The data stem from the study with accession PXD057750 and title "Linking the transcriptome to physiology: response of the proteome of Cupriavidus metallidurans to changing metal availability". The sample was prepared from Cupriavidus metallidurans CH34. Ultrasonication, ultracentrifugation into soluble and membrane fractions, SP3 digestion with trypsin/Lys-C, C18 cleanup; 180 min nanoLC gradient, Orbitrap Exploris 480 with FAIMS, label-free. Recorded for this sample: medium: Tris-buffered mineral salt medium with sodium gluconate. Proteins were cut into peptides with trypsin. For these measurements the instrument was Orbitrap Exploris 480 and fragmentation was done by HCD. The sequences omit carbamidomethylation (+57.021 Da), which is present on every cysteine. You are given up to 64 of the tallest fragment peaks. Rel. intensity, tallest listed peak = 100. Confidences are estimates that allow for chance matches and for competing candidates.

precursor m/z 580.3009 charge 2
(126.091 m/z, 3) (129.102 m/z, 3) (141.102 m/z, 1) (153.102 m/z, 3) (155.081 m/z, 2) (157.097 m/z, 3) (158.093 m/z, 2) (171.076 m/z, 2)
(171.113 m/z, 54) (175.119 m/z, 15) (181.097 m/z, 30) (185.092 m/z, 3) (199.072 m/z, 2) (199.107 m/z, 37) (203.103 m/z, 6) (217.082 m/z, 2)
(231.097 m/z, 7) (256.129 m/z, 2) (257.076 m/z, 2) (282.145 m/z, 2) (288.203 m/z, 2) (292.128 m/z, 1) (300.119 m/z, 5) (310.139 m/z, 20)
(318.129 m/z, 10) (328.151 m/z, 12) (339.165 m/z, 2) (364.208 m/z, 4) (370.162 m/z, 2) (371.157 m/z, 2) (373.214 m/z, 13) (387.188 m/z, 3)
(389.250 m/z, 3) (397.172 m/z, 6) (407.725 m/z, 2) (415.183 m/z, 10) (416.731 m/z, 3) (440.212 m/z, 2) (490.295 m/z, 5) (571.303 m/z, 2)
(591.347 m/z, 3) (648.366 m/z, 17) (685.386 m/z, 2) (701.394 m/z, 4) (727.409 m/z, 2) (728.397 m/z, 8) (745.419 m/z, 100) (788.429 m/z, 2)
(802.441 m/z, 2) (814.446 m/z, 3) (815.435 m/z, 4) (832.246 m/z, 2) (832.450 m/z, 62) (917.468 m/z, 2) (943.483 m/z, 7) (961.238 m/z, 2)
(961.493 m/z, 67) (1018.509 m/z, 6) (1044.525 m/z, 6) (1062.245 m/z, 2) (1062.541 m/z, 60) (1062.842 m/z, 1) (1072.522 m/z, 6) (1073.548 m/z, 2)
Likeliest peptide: PTESPGTTTLR
Chance of being right: 99%
Could also be: none
Monoisotopic mass: 1158.5881 Da | Explained intensity: 91% | Bond coverage: 10 of 10 | Protein match: Ribosomal RNA small subunit methyltransferase H (rsmH, Q1LIL8) | Location: 3-13 | Species: Cupriavidus metallidurans | Neutral mass: 1158.587 Da | Cleavage: one end was not made by the enzyme | Residues whose order the peaks leave open: none
Ion assignments: 155.081 -> internal PG, 157.097 -> internal SP-CO, 158.093 -> y1-NH3, 171.113 -> a2, 175.119 -> y1, 181.097 -> b2-H2O, 185.092 -> internal SP, 199.072 -> internal ES-H2O, 199.107 -> b2, 203.103 -> internal TT, 217.082 -> internal ES, 231.097 -> internal TE, 256.129 -> internal PGT, 288.203 -> y2, 300.119 -> internal TES-H2O, 310.139 -> b3-H2O, 318.129 -> internal TES, 328.151 -> b3, 364.208 -> y7-H2O++, 371.157 -> internal ESPG, 373.214 -> y7++, 387.188 -> a4, 389.250 -> y3, 397.172 -> b4-H2O, 407.725 -> y8-H2O++, 415.183 -> b4, 416.731 -> y8++, 490.295 -> y4, 591.347 -> y5, 648.366 -> y6, 727.409 -> y7-H2O, 728.397 -> y7-NH3, 745.419 -> y7, 814.446 -> y8-H2O, 832.450 -> y8, 943.483 -> y9-H2O, 961.493 -> y9, 1044.525 -> y10-H2O, 1062.541 -> y10